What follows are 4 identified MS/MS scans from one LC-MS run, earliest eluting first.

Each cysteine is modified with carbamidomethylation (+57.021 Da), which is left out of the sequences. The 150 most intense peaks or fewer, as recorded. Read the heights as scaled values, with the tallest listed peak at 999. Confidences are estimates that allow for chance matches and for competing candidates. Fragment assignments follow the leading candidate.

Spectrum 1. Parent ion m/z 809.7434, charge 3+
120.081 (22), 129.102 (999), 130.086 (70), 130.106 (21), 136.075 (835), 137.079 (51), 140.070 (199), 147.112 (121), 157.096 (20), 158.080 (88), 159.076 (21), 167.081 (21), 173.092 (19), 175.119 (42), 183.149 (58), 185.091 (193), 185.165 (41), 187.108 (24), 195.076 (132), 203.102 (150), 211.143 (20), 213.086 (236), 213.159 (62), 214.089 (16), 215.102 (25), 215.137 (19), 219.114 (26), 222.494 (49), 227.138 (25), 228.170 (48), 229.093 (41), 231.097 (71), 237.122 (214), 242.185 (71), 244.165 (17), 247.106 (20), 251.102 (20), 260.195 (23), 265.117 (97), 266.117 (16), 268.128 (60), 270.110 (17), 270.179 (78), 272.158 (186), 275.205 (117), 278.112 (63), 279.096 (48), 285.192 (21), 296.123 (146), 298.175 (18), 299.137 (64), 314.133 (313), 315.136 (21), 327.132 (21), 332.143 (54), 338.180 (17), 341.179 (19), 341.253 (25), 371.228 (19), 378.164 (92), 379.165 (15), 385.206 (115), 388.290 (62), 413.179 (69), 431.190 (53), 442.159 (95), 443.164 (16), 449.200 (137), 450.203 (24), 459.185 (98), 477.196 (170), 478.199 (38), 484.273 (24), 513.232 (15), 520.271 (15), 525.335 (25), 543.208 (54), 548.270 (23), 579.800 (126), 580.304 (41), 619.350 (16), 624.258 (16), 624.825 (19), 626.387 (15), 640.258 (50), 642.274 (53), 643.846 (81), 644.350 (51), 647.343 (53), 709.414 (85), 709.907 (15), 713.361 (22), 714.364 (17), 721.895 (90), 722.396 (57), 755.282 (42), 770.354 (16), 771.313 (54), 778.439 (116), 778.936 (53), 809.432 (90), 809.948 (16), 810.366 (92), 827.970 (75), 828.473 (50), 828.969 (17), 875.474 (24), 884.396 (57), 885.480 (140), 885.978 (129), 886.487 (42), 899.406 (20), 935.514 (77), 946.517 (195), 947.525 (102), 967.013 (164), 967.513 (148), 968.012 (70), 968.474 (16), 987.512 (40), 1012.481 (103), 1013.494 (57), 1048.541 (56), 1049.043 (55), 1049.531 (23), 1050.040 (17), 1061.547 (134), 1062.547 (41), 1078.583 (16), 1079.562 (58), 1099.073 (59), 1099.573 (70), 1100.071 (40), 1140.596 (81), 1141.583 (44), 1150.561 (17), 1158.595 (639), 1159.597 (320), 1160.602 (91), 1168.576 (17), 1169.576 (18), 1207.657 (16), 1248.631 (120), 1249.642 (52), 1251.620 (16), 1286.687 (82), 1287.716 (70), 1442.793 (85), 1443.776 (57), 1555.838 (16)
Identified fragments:
* 129.102 = y1-H2O
* 130.086 = y1-NH3
* 130.106 = y1-H2O M+1
* 136.075 = imm. Y
* 137.079 = imm. Y M+1
* 147.112 = y1
* 157.096 = internal GV
* 173.092 = internal AT
* 185.165 = internal VL-CO
* 187.108 = internal DV-CO
* 203.102 = a2
* 213.086 = b2-H2O
* 213.159 = internal VL
* 214.089 = b2-H2O M+1
* 215.102 = internal DV
* 228.170 = internal VK
* 231.097 = b2
* 237.122 = internal TY-CO
* 242.185 = internal LK
* 247.106 = internal TY-H2O
* 251.102 = internal YD-CO
* 265.117 = internal TY
* 270.179 = internal VLG
* 275.205 = y2
* 279.096 = internal YD
* 285.192 = internal GVK
* 299.137 = internal YY-CO
* 314.133 = b3-H2O
* 315.136 = b3-H2O M+1
* 327.132 = internal YY
* 332.143 = b3
* 341.179 = internal KPN(deam)
* 371.228 = internal ELK
* 378.164 = internal YDV
* 379.165 = internal YDV M+1
* 385.206 = internal DVLG
* 388.290 = y3
* 442.159 = internal YYD
* 443.164 = internal YYD M+1
* 477.196 = b4-H2O
* 478.199 = b4-H2O M+1
* 513.232 = internal PN(deam)ATQ
* 543.208 = internal TYYD
* 579.800 = y10 2+
* 580.304 = y10 2+ M+1
* 640.258 = b5-H2O
* 642.274 = internal PN(deam)ATQE
* 643.846 = y11 2+
* 644.350 = y11 2+ M+1
* 721.895 = y13 2+
* 722.396 = y13 2+ M+1
* 755.282 = b6-H2O
* 778.439 = y14 2+
* 778.936 = y14 2+ M+1
* 827.970 = y15 2+
* 828.473 = y15 2+ M+1
* 828.969 = y15 2+ M+2
* 875.474 = y7
* 885.480 = y16 2+
* 885.978 = y16 2+ M+1
* 886.487 = y16 2+ M+2
* 946.517 = y8
* 947.525 = y8 M+1
* 967.013 = y17 2+
* 967.513 = y17 2+ M+1
* 968.012 = y17 2+ M+2
* 1048.541 = y18 2+
* 1049.043 = y18 2+ M+1
* 1061.547 = y9
* 1062.547 = y9 M+1
* 1099.073 = y19 2+
* 1099.573 = y19 2+ M+1
* 1100.071 = y19 2+ M+2
* 1140.596 = y10-H2O
* 1141.583 = y10-NH3
* 1158.595 = y10
* 1159.597 = y10 M+1
* 1160.602 = y10 M+2
* 1251.620 = b11-H2O
* 1286.687 = y11
* 1442.793 = y13
Best match: ETTYYDVLGVKPN(deam)ATQEELKK, 0.99
Molecular formula: C108H171N25O38
Protein: DnaJ homolog subfamily A member 1 (Dnaja1, P63037)
Species: Mus musculus

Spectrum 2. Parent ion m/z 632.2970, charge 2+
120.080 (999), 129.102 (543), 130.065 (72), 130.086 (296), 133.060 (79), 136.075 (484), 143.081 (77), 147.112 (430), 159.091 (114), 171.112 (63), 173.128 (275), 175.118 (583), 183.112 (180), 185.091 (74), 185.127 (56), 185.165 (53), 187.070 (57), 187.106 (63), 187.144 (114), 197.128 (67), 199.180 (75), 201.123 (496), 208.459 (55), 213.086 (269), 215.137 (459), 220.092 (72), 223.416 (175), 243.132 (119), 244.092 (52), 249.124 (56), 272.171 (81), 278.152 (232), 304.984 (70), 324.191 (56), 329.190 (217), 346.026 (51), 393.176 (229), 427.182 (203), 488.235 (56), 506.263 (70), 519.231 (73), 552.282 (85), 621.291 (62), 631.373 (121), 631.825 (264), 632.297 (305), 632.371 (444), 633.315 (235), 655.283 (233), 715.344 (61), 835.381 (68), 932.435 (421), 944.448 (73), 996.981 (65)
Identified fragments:
* 129.102 = y1-H2O
* 130.086 = y1-NH3
* 147.112 = y1
* 173.128 = a2
* 183.112 = b2-H2O
* 201.123 = b2
* 278.152 = y2
* 393.176 = y3
* 427.182 = internal PDVD
* 506.263 = y4
* 621.291 = y5
* 632.297 = prec 2+
* 835.381 = y7
* 932.435 = y8
Best match: ISMPDVDLN(deam)MK, 0.99
Molecular formula: C53H90N12O19S2
Protein: AHNAK nucleoprotein (Ahnak, E9Q616)
Species: Mus musculus

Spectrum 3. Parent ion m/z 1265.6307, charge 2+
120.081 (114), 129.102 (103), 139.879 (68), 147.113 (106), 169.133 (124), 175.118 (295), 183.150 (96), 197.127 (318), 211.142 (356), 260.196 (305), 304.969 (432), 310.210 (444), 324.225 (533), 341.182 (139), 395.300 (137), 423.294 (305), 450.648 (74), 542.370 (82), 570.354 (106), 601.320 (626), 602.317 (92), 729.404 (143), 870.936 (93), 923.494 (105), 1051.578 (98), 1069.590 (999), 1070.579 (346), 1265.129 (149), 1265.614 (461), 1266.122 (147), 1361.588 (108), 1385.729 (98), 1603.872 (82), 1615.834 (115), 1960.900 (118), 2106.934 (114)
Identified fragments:
* 120.081 = imm. F
* 129.102 = y1-H2O
* 147.113 = y1
* 169.133 = a2
* 197.127 = b2
* 211.142 = internal PL
* 260.196 = y2
* 310.210 = b3
* 324.225 = internal PLL
* 341.182 = internal VPSG
* 395.300 = a4
* 423.294 = b4
* 542.370 = a5
* 570.354 = b5
* 601.320 = y5
* 729.404 = y6
* 1051.578 = y10-H2O
* 1069.590 = y10
* 1265.129 = prec 2+
* 1361.588 = b12
* 2106.934 = y19
Best match: VPLLFSDEEDSEVPSGVKPEDLK picked at isotope +1, 0.90
Molecular formula: C112H177N25O41
Protein: WASH complex subunit 2 (Washc2, Q6PGL7)
Species: Mus musculus

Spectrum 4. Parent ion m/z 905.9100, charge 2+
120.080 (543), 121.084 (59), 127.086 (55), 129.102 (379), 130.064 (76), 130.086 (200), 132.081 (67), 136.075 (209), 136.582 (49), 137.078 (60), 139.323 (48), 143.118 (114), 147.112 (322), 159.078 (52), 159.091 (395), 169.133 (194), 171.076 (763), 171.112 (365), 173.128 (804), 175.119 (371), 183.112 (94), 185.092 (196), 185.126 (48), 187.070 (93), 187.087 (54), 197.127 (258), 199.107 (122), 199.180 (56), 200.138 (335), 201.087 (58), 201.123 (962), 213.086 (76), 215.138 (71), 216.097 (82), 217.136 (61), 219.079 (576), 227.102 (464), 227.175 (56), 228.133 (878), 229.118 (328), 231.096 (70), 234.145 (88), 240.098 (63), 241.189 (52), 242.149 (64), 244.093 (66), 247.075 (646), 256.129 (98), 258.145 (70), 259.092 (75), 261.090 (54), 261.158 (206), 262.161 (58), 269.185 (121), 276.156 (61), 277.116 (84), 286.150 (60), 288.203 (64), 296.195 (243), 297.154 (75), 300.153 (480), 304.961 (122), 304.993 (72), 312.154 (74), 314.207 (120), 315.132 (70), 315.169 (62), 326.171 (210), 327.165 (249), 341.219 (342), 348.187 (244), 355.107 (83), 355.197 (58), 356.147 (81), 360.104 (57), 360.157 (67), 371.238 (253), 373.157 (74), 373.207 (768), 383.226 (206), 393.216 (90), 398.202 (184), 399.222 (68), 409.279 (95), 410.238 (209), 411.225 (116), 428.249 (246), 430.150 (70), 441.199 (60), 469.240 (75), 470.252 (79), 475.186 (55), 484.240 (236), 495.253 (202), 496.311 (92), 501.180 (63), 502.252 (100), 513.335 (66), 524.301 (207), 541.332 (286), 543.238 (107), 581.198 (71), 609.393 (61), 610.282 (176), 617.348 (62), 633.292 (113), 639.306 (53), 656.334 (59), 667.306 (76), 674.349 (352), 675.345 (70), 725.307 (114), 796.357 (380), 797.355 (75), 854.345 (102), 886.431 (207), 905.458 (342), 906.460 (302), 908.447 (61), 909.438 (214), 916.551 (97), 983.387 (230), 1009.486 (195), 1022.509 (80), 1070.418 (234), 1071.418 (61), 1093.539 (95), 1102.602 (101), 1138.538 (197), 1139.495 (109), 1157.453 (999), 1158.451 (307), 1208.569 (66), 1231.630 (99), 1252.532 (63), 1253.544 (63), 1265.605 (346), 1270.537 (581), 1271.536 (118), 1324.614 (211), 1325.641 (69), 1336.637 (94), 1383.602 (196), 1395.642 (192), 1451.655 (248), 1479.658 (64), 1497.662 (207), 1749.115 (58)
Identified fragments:
* 129.102 = y1-H2O
* 130.086 = y1-NH3
* 136.075 = imm. Y
* 137.078 = imm. Y M+1
* 147.112 = y1
* 219.079 = a2
* 244.093 = internal DAG
* 247.075 = b2
* 258.145 = y2-H2O
* 276.156 = y2
* 300.153 = internal IDA
* 355.197 = y3-H2O
* 356.147 = internal EPE
* 360.157 = b3
* 373.207 = y3
* 475.186 = b4
* 484.240 = y4-H2O
* 502.252 = y4
* 633.292 = y5
* 796.357 = y6
* 797.355 = y6 M+1
* 909.438 = y7
* 1022.509 = y8
* 1093.539 = y9
* 1208.569 = y10
* 1265.605 = y11
* 1336.637 = y12
* 1451.655 = y13
Best match: N(deam)MIDAGDALIYMEPEK, 0.98
Molecular formula: C78H123N17O28S2
Protein: Leucine--tRNA ligase, cytoplasmic (Lars1, Q8BMJ2)
Species: Mus musculus

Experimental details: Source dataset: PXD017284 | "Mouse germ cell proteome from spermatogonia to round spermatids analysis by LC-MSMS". The sample under study is from Mus musculus. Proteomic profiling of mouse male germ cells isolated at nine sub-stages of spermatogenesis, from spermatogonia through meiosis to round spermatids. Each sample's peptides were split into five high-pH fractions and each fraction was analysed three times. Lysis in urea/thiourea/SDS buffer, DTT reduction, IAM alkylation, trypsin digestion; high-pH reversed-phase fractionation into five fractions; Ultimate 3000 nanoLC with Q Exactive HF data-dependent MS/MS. Experimental condition: material: male germ cells; fraction: fraction 1. The digesting enzyme was trypsin. The peptide ions were fragmented by HCD; the mass spectrometer was Q Exactive HF.